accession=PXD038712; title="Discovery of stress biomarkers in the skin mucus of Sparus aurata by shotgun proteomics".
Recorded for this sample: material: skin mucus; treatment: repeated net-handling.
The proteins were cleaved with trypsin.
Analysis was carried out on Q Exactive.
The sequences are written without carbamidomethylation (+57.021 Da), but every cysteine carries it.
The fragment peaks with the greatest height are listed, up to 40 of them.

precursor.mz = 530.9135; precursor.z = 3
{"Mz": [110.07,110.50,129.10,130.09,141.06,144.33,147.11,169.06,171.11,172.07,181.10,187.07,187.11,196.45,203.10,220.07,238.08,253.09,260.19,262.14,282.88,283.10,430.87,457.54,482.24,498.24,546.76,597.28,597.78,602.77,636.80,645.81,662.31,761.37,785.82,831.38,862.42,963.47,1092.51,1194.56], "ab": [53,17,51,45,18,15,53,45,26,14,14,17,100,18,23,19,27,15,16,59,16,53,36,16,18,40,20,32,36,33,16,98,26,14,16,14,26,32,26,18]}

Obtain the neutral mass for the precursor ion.
Take the m/z, subtract 1.00728, multiply what remains by 3, and you get 1589.719 Da.

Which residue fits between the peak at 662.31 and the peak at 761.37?
The interval measures 99.06 and matches valine (V), residue mass 99.07.

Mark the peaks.
147.11: y1 +K, 262.14: y2 +D, 662.31: y5 +ERD, 761.37: y6 +V, 862.42: y7 +T, 963.47: y8 +T, 482.24: y8²⁺, 1092.51: y9 +E, 546.76: y9²⁺, 597.28: y10²⁺ +T, 645.81: y11²⁺ +P, 430.87: y11³⁺, 187.07: b2 +EG, 129.10: y1-H2O, 130.09: y1-NH3, 636.80: y11-H2O²⁺, 169.06: b2-H2O, 283.10: b3-H2O, 172.07: int GN, 203.10: int TT, 597.78: y10²⁺ isotope

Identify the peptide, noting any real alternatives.
EGNPTETTVERDDK - almost certain, 99%